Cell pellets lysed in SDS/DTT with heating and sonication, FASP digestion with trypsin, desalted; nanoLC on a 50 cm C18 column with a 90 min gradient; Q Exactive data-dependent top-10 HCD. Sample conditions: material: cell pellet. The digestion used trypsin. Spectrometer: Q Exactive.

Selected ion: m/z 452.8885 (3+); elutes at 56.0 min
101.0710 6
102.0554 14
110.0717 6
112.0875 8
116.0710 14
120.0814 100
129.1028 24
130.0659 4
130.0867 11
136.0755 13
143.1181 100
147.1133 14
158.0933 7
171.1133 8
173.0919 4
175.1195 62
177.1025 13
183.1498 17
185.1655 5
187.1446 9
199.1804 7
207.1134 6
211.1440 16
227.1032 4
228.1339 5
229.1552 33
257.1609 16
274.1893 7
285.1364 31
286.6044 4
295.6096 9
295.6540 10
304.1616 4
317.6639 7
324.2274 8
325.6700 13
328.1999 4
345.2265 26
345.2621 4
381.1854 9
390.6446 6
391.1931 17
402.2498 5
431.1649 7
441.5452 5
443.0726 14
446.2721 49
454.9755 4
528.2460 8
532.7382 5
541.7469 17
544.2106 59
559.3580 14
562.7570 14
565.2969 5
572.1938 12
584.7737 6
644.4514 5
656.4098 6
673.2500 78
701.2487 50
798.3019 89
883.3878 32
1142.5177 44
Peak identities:
175.1195 → y(1)+
274.1893 → y(2)+
345.2265 → y(3)+
446.2721 → y(4)+
559.3580 → y(5)+
656.4098 → y(6)+
171.1133 → b(2)+
701.2487 → b(6)+
798.3019 → b(7)+
158.0933 → y(1)-NH3+
257.1609 → y(2)-NH3+
328.1999 → y(3)-NH3+
541.7469 → y(9)-NH3++
584.7737 → y(10)-H2O++
143.1181 → a(2)+
673.2500 → a(6)+
173.0919 → internal-TA
183.1498 → internal-PL-CO
211.1440 → internal-PL
227.1032 → internal-EP
102.0554 → immonium E
112.0875 → immonium R-NH3
120.0814 → immonium F
Potential peptides: {"GLSFEEPLTAVR with a calcium ion in place of two protons (+37.947 Da); the site is not settled": "90%"}
Protein match: 5'-nucleotidase, C-terminal domain protein (Modular protein) (FUT82_02800, A0A0B7GW18)
Location: 223-234